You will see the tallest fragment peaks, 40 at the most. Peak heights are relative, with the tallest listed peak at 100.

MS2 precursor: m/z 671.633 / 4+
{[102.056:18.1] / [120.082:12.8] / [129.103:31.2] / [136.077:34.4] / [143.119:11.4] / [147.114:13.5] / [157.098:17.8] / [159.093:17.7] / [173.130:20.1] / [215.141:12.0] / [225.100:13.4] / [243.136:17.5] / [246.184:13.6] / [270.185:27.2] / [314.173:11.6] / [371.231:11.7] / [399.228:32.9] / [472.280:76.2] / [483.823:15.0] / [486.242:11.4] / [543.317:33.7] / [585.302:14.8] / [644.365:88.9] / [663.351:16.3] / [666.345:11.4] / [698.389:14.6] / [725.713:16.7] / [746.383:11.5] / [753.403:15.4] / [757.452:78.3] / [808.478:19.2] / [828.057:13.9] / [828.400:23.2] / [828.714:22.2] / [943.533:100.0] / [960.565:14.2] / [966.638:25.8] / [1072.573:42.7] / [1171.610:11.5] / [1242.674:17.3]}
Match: SHPVELTPSEGIEIEVPAPTKILVK
Probability correct: 90%
Theoretical neutral mass: 2682.4844 Da | Cleavages seen: 6 of 24 | Protein: Large ribosomal subunit protein uL6 (rplF, A0A8S0XAN4) | Protein positions: 110-134 | Organism: Acididesulfobacillus acetoxydans
Peak identities: y1 (147.114), y2 (246.184), y9 (966.638), y9++ (483.823), y18++ (960.565), b2 (225.100), b6 (663.351), y1-H2O (129.103), b7-H2O (746.383), immonium E (102.056)

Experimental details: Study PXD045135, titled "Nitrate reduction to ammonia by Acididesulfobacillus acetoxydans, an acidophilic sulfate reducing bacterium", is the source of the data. Sample origin: Acididesulfobacillus acetoxydans. Sample details: strain: DSM 29876; material: cells; medium: anoxic basal medium with glycerol and yeast extract; time: mid-exponential phase; treatment: sulfate as electron acceptor (20 mM sulfate). The protein sample was treated with trypsin for digestion. The fragmentation method was HCD, and the measurements were made on Orbitrap Exploris 480.